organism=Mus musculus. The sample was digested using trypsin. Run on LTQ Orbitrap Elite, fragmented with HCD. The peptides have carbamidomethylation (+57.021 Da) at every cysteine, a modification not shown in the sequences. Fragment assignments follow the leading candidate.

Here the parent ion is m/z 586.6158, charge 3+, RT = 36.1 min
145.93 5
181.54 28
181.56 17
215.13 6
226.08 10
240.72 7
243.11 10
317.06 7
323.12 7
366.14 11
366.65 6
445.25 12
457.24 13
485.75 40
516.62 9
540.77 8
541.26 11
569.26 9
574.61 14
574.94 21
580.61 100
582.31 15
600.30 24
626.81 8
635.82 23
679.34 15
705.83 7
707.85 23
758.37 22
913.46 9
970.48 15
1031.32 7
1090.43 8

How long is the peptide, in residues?
Residues: 17.

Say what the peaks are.
226.08 -> b2-NH3, 243.11 -> b2, 445.25 -> y4, 457.24 -> y8++, 485.75 -> y9++, 541.26 -> y10-NH3++, 580.61 -> precursor-H2O+++, 582.31 -> y5, 600.30 -> y11++, 626.81 -> y12-H2O++, 635.82 -> y12++, 679.34 -> y13++, 707.85 -> y14++, 758.37 -> y15++, 913.46 -> y8, 970.48 -> y9

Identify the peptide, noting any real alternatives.
QNTGSATQGPAYHGVNR, probability 99%

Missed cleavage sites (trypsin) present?
No missed cleavages.

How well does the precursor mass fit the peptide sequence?
By calculation the m/z is 586.6153, which means an error of +0.8 ppm.

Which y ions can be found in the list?
y4, y5, y8, y9, y11, y12, y13, y14 and y15.